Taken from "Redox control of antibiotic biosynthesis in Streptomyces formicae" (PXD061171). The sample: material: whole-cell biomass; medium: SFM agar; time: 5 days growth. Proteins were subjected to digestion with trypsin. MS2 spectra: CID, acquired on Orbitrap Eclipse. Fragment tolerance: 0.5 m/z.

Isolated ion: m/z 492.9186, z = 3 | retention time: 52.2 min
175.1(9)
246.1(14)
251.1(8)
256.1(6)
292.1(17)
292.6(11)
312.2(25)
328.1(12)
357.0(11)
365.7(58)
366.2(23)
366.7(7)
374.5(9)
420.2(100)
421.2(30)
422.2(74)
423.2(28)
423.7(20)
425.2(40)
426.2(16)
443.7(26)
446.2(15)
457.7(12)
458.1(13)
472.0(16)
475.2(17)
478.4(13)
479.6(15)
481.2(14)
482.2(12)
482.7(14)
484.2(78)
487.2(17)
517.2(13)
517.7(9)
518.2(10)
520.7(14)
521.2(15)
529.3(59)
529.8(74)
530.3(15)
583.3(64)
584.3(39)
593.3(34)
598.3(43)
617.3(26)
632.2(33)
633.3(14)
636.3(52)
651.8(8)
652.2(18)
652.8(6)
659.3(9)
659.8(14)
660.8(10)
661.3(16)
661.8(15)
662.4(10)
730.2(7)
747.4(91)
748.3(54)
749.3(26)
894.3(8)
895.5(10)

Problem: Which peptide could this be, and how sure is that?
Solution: [TMTpro]-DPDDFSALHR, high, 99%

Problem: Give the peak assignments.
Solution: 420.2 b1; 747.4 b4; 583.3 y5 or b8^2+; 529.3 y9^2+; 365.7 y6^2+; 748.3 b4 isotope; 425.2 y3; 632.2 b3; 421.2 b1 isotope; 312.2 y2; 423.7 y7^2+; 487.2 parent-H2O^3+; 292.1 y5^2+; 633.3 b3 isotope; 481.2 y8^2+; 517.2 b2; 175.1 y1; 517.7 b7-H2O^2+; 894.3 b5; 651.8 b9^2+

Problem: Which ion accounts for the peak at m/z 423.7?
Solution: Ion: y7^2+. m/z: 423.7. Corresponds to the last 7 residues (DFSALHR), charge 2+.

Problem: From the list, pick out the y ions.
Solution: y1, y2, y3, y5, y6, y7, y8 and y9.

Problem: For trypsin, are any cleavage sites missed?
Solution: There are none.

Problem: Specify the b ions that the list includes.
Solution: b1, b2, b3, b4, b5 and b9.